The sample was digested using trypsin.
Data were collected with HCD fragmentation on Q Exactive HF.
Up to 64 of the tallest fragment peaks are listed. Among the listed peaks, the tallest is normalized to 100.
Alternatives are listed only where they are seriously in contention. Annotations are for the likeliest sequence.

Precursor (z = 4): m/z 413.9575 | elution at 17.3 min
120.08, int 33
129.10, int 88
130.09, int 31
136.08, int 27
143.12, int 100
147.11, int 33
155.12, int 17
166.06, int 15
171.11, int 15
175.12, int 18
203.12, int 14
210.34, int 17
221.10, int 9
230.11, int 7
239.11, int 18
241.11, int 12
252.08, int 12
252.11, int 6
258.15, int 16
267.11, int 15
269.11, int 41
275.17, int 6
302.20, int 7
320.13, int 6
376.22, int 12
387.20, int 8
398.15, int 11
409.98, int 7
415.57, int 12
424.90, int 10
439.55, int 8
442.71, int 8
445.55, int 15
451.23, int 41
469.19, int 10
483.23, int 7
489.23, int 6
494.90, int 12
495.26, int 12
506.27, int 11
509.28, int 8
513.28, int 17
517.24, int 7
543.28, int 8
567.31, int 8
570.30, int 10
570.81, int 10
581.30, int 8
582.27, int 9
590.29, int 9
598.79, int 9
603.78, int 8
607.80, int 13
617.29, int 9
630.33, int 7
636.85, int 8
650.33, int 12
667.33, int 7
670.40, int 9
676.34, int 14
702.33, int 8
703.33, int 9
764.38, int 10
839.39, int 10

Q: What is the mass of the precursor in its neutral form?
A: 1651.801 Da, which is the difference m/z − 1.00728 multiplied by 4.

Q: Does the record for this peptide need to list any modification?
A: No, nothing to report.

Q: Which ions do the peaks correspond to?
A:
129.10 y1-H2O
130.09 y1-NH3
143.12 a2
147.11 y1
171.11 b2
258.15 y2-NH3
275.17 y2
376.22 y3
398.15 MHE internal
442.71 y7-NH3++
451.23 y7++
469.19 MHEA internal
494.90 y12+++
513.28 y4
543.28 y9++
598.79 y10-H2O++
607.80 y10++
650.33 y5
667.33 y11-H2O++
676.34 y11++
764.38 y6

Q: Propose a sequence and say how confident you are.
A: AVMHEALHNHHTQK - firm, 99%